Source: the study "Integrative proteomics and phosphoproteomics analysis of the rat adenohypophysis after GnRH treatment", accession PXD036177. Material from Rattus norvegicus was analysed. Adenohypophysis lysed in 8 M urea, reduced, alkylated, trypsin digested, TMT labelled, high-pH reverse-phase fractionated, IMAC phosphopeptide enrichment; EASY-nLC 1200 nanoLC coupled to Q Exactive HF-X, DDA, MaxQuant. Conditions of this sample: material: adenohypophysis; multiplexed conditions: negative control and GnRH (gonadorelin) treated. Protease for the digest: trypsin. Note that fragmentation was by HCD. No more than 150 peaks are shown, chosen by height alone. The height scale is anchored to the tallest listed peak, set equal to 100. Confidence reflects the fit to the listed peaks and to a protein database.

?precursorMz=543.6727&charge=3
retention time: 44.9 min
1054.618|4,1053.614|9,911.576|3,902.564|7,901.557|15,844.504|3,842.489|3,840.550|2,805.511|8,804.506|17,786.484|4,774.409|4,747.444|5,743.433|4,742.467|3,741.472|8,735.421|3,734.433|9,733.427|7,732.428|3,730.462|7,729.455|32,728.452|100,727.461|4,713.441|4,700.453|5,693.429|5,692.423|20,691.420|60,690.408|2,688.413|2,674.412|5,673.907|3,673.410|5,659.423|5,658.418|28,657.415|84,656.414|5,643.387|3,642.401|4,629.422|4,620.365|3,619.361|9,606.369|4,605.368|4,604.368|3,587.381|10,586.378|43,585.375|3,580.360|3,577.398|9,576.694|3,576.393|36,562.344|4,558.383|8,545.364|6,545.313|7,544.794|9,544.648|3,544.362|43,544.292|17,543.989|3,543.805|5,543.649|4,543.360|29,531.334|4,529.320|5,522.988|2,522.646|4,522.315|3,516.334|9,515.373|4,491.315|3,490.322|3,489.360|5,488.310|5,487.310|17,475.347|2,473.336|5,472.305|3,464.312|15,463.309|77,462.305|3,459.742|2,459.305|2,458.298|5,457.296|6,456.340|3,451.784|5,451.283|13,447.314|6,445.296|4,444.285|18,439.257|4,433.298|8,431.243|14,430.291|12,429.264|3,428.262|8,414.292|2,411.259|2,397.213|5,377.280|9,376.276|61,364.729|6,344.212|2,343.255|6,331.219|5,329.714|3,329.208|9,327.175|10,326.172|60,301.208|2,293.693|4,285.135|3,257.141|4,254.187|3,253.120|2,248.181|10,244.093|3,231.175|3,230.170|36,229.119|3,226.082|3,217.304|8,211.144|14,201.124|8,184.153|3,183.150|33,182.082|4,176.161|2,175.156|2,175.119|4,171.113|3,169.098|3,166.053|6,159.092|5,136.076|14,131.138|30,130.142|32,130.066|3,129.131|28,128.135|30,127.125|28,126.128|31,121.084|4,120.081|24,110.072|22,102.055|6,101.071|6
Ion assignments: 376.276 y1+, 463.309 y2+, 576.393 y3+, 691.420 y4+, 804.506 y5+, 901.557 y6+, 451.283 y6++, 522.315 y8++, 331.219 b1+, 430.291 b2+, 487.310 b3+, 586.378 b4+, 657.415 b5+, 728.452 b6+, 1053.614 b9+, 445.296 y2-H2O+, 558.383 y3-H2O+, 673.410 y4-H2O+, 629.422 a5+, 700.453 a6+, 169.098 internal-AP, 171.113 internal-VA, 183.150 internal-PL-CO, 201.124 internal-LS, 211.144 internal-PL, 229.119 internal-LD, 326.172 internal-PLD, 439.257 internal-PLDL, 230.170 intact tag, 126.128 tag reporter, 127.125 tag reporter, 128.135 tag reporter, 129.131 tag reporter, 130.142 tag reporter, 131.138 tag reporter, 184.153 internal-PL-CO isotope, 231.175 intact tag isotope, 327.175 internal-PLD isotope, 377.280 y1+ isotope, 451.784 y6++ isotope, 464.312 y2+ isotope, 488.310 b3+ isotope, 577.398 y3+ isotope, 587.381 b4+ isotope, 658.418 b5+ isotope, 659.423 b5+ 2nd isotope, 692.423 y4+ isotope, 693.429 y4+ 2nd isotope, 729.455 b6+ isotope, 730.462 b6+ 2nd isotope, 805.511 y5+ isotope, 902.564 y6+ isotope, 1054.618 b9+ isotope
Proposed peptide: (+229.16)-TVGVAAPLDLSK(+229.16) [confident]
Calculated mass: 1627.9915 Da; Explained intensity: 66%; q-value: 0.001; Species: Rattus norvegicus; Precursor neutral mass: 1627.996 Da; Termini: one end was not made by the enzyme; Stretches of unproven order: none